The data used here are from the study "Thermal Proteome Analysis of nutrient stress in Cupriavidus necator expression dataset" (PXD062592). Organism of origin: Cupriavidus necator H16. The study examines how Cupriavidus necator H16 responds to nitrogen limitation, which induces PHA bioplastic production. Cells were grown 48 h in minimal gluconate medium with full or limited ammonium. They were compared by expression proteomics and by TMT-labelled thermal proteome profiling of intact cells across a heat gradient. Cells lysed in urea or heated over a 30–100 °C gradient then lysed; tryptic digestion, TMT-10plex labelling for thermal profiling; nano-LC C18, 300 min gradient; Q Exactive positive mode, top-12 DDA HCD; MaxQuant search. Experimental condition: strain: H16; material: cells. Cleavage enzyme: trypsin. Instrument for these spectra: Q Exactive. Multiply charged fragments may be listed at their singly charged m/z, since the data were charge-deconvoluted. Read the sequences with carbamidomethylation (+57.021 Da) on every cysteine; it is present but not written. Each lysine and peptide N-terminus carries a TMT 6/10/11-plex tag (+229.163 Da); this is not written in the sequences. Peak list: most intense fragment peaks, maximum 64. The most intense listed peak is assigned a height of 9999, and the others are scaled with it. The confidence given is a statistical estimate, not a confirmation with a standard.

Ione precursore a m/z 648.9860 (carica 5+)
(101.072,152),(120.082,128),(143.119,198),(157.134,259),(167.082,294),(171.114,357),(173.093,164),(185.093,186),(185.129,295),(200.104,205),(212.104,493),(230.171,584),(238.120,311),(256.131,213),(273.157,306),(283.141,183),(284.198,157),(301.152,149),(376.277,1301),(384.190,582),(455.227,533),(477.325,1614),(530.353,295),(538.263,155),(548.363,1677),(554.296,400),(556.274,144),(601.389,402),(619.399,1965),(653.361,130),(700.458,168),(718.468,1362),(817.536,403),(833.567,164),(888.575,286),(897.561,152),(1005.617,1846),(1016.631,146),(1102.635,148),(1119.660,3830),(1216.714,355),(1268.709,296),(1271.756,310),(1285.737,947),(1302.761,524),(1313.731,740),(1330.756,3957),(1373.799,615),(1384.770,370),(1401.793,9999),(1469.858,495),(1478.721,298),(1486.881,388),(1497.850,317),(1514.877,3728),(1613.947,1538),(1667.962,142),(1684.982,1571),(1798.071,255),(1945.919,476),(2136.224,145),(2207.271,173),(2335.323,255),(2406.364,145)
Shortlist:
* KFVGDNPNAIVAIATPSAQAVVAATK: 99%
Modified residues: only the fixed ones; Bond coverage: 19 of 25; Protein's organism: Cupriavidus necator; Neutral mass: 3239.894 Da; Order not shown by the fragments: K1-V3, G4-D5, A14-T15, P16-A18
Matched peaks: y1 376.277 | y2 477.325 | y3 548.363 | y4 619.399 | y5 718.468 | y6 817.536 | y7 888.575 | y8 1016.631 | y11 1271.756 | b3 833.567 | b5 1005.617 | b6 1119.660 | b7 1216.714 | b8 1330.756 | b9 1401.793 | b10 1514.877 | b11 1613.947 | b12 1684.982 | b13 1798.071 | y3-H2O 530.353 | y4-H2O 601.389 | y5-H2O 700.458 | b6-NH3 1102.635 | b8-NH3 1313.731 | b9-NH3 1384.770 | b10-NH3 1497.850 | b12-NH3 1667.962 | b17-H2O 2136.224 | b18-H2O 2207.271 | b19-H2O 2335.323 | b20-H2O 2406.364 | b22-H2O++ 1302.761 | b24-H2O++ 1373.799 | a10 1486.881 | internal-VA-CO 143.119 | internal-AI-CO 157.134 | internal-PS-H2O 167.082 | internal-VA 171.114 | internal-AT 173.093 | internal-PS 185.093 | internal-AI 185.129 | internal-AQ 200.104 | internal-NP 212.104 | internal-PSA-H2O 238.120 | internal-PSA 256.131 | internal-PNA 283.141 | internal-AIV 284.198 | internal-PSAQ 384.190 | internal-PSAQA 455.227 | internal-PSAQAV 554.296 | imm(Q) 101.072 | imm(F) 120.082 | tag ion 230.171